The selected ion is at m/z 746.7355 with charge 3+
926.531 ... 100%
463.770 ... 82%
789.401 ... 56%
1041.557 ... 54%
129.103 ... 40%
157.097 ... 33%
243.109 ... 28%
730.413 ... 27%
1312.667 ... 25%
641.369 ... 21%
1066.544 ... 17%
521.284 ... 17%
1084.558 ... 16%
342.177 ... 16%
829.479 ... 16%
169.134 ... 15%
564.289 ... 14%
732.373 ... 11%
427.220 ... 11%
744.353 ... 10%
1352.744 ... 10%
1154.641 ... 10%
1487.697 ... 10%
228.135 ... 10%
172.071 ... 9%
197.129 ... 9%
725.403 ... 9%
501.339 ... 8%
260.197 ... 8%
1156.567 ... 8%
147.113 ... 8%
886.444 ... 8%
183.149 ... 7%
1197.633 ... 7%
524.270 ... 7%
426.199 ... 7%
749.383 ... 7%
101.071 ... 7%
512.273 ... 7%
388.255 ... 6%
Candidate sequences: {"(+43.01)-LAQAHPAGPPTLDPVNDLQLK": "very strong, 99%"}
Modifications: carbamylation on the N-terminus
Formula: C99H160N28O31
Precursor error: +1.9 ppm
Share of listed intensity explained: 84%
Backbone bonds with an ion: 15 of 20
Protein: Superkiller complex protein 2 (SKIC2, Q15477)
Protein positions: 971-991
Organism: Homo sapiens
Stretches of unproven order: Q3-H5, P6-A7, P10-T11, N16-D17
Explained peaks:
926.531 ... 100% "y8"
463.770 ... 82% "y8++"
789.401 ... 56% "b8"
1041.557 ... 54% "y9"
129.103 ... 40% "a1"
157.097 ... 33% "b1"
243.109 ... 28% "?"
730.413 ... 27% "y6"
1312.667 ... 25% "b13"
641.369 ... 21% "?"
1066.544 ... 17% "b11-H2O"
521.284 ... 17% "y9++"
1084.558 ... 16% "b11"
342.177 ... 16% "?"
829.479 ... 16% "y7"
169.134 ... 15% "internal PV-CO"
564.289 ... 14% "b5"
732.373 ... 11% "b7"
427.220 ... 11% "internal PTLD"
744.353 ... 10% "?"
1352.744 ... 10% "y12"
1154.641 ... 10% "y10"
1487.697 ... 10% "?"
228.135 ... 10% "b2"
172.071 ... 9% "?"
197.129 ... 9% "internal PV"
725.403 ... 9% "y13++"
501.339 ... 8% "y4"
260.197 ... 8% "y2"
1156.567 ... 8% "?"
147.113 ... 8% "y1"
886.444 ... 8% "?"
183.149 ... 7% "?"
1197.633 ... 7% "b12"
524.270 ... 7% "internal PPTLD"
426.199 ... 7% "internal DPVN"
749.383 ... 7% "?"
101.071 ... 7% "immonium Q"
512.273 ... 7% "y9-H2O++"
388.255 ... 6% "y3"

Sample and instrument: The sample was prepared from Homo sapiens. The sample: material: cells; strain: 143B.TK- and its rho0 derivative (mixed); method: SILAC labelling, Q Exactive; silac mix: rho0 cells versus parental 143B.TK- cells. The proteins underwent trypsin digestion. The fragments were produced by HCD.